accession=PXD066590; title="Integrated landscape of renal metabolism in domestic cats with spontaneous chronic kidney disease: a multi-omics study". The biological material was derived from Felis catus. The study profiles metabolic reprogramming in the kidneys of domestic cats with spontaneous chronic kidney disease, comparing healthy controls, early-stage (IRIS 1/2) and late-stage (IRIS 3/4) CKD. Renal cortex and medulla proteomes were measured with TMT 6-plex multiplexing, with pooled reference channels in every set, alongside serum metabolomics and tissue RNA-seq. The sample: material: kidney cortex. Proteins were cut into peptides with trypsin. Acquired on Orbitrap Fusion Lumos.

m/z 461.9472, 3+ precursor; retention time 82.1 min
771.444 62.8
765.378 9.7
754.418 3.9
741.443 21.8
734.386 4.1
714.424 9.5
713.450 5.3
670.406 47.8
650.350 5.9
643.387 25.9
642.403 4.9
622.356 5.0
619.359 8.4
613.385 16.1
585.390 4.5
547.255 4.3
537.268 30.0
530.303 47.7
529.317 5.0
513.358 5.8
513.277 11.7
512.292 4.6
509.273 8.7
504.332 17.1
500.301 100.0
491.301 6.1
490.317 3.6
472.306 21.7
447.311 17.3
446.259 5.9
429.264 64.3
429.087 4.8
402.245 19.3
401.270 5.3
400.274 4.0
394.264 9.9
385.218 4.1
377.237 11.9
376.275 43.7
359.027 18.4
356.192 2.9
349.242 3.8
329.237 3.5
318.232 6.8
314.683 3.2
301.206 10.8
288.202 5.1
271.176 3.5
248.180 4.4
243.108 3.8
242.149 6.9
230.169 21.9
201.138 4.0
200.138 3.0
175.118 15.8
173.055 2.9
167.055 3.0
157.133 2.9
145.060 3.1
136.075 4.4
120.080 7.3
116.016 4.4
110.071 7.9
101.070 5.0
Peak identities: y1 (175.118) | y2 (288.202) | y3 (402.245) | y4 (530.303) | y5 (643.387) | y6 (714.424) | y7 (771.444) | b1 (301.206) | b2 (429.264) | b3 (500.301) | b4 (613.385) | b5 (670.406) | b6 (741.443) | y2-NH3 (271.176) | y3-NH3 (385.218) | y4-H2O (512.292) | y4-NH3 (513.277) | y7-NH3 (754.418) | a2 (401.270) | a3 (472.306) | a4 (585.390) | a6 (713.450) | internal-LQ (242.149) | internal-QN (243.108) | internal-LQN (356.192) | immonium Q (101.070) | cleaved tag (230.169)
Proposed sequence: (tmt)-AQALGALQNIR (prob. 99%)
Modified residues: a TMT 6/10/11-plex tag on the N-terminus
Chemical formula: C57[13C]4H107N18[15N]O17
Explained intensity: 65%
Backbone bonds with an ion: 10 of 10
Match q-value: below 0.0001
From protein: Collagen type XII alpha 1 chain (COL12A1, A0ABI7XGY5)
Residues: 2384-2394
Species: Felis catus